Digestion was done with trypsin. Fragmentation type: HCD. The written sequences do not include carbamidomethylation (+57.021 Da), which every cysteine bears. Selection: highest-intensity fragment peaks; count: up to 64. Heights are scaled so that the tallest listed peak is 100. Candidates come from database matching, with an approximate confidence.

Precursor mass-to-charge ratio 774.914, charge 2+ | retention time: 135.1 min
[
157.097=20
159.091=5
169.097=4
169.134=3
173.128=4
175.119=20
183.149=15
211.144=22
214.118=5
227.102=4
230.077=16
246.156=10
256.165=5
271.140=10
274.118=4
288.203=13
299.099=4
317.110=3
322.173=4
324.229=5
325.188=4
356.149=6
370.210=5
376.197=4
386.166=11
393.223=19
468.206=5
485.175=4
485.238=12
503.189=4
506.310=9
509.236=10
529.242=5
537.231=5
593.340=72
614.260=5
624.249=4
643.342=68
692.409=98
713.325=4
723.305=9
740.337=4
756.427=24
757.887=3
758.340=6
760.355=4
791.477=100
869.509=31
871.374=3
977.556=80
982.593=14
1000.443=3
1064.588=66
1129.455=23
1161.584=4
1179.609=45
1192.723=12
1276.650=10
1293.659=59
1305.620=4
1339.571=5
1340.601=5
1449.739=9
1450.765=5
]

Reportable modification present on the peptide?
None.

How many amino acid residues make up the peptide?
A total of 14 residues.

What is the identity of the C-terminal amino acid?
Arginine [R].

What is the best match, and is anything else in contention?
1) VGVNDSWVVSLFAR: near certain

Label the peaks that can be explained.
157.097 = b2; 159.091 = imm. W; 175.119 = y1; 214.118 = internal VN; 230.077 = internal ND; 246.156 = y2; 256.165 = b3; 271.140 = internal GVN; 274.118 = internal SW; 299.099 = internal NDS-H2O; 317.110 = internal NDS; 370.210 = b4; 376.197 = y3-NH3; 386.166 = internal GVND; 393.223 = y3; 468.206 = b5-NH3; 485.238 = b5; 503.189 = internal NDSW; 506.310 = y4; 593.340 = y5; 692.409 = y6; 740.337 = b7-H2O; 758.340 = b7; 791.477 = y7; 977.556 = y8; 1064.588 = y9; 1179.609 = y10; 1293.659 = y11; 1449.739 = y13

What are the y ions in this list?
y1, y2, y3, y4, y5, y6, y7, y8, y9, y10, y11 and y13.

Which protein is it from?
Uncharacterized protein (B9G79_08500, A0A1Z3N808, Bdellovibrio bacteriovorus), residues 309 to 322.